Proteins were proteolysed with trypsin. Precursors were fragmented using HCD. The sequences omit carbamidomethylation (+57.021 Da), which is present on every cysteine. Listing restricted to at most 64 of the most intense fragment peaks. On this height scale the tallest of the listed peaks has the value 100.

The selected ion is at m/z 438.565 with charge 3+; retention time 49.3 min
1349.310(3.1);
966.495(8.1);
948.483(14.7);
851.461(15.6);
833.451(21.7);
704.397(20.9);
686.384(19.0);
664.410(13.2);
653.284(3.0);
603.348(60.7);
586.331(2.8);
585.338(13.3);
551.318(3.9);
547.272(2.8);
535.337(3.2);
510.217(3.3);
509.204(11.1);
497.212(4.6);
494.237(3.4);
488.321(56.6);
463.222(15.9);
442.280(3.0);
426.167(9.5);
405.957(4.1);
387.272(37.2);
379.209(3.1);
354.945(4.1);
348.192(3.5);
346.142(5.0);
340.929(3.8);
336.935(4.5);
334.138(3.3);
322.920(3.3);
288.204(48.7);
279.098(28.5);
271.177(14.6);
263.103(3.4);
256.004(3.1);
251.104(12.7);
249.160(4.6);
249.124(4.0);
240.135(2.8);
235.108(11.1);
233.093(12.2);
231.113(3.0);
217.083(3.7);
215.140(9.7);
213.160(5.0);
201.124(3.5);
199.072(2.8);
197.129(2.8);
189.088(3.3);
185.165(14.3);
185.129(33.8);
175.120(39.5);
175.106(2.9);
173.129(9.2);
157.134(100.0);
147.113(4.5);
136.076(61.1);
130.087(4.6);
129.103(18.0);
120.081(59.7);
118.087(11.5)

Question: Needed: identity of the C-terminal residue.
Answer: Residue: arginine (R).

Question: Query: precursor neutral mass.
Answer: 1312.673 Da, the result of (m/z minus 1.00728) times 3.

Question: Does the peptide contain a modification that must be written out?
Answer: No modifications to list.

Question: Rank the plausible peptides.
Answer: AIYDFTDTVIR (confidence 0.99)

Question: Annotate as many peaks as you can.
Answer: imm. F 120.081; imm. Y 136.076; a2 157.134; TV-CO internal 173.129; y1 175.120; b2 185.129; VI-CO internal 185.165; TD-CO internal 189.088; TD-H2O internal 199.072; TV internal 201.124; VI internal 213.160; TD internal 217.083; FT-H2O internal 231.113; DF-CO internal 235.108; FT internal 249.124; YD-CO internal 251.104; DF internal 263.103; y2-NH3 271.177; YD internal 279.098; y2 288.204; b3 348.192; y3 387.272; YDF internal 426.167; b4 463.222; y4 488.321; y5-H2O 585.338; y5 603.348; y6-H2O 686.384; y6 704.397; y7-H2O 833.451; y7 851.461; y8-H2O 948.483; y8 966.495

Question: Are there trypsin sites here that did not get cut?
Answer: The peptide contains none.

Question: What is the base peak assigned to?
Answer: m/z 157.134 is labelled a2, which refers to the first 2 residues (AI), charge 1+, minus CO.